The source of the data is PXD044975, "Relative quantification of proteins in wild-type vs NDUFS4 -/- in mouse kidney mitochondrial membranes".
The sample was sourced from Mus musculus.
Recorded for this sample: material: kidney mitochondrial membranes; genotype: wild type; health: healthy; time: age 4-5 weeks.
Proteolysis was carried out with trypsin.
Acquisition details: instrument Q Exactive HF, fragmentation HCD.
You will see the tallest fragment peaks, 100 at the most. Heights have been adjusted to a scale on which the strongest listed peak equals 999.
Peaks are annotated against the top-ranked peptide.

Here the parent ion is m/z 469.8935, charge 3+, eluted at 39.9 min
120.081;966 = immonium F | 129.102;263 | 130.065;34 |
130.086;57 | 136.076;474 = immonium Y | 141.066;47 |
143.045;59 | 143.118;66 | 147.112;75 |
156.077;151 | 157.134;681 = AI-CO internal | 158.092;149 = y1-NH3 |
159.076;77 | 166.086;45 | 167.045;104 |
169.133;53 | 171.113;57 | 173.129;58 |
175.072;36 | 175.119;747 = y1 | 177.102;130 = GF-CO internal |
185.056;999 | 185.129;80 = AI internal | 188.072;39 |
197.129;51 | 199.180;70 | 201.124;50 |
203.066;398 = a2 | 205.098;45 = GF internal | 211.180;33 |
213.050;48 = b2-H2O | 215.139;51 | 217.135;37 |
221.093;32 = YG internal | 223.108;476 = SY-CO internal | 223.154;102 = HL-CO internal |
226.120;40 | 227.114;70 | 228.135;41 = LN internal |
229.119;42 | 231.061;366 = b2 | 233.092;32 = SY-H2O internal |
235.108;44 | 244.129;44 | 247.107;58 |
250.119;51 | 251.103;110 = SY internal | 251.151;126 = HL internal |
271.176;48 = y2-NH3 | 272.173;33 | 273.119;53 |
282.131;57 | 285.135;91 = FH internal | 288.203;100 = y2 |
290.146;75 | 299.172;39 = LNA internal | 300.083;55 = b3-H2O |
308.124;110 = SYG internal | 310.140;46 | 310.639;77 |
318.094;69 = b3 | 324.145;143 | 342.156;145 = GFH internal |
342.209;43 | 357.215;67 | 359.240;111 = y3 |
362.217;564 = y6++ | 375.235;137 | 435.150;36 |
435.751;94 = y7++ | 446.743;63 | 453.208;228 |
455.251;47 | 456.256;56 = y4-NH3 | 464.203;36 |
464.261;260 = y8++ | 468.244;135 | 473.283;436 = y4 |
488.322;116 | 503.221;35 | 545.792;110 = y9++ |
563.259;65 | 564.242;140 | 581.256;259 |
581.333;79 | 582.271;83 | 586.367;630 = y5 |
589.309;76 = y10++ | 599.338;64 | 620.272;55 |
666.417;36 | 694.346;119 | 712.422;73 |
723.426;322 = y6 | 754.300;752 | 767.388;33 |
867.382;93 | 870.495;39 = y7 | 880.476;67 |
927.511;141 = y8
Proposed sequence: DDSYGFHLNAIR (99%)
Monoisotopic mass: 1406.6579 Da; Precursor mass error: +0.6 ppm; Intensity explained: 58%; Protein: Na(+)/H(+) exchange regulatory cofactor NHE-RF3 (Pdzk1, Q9JIL4); Taxon: Mus musculus; Specificity: one end was not made by the enzyme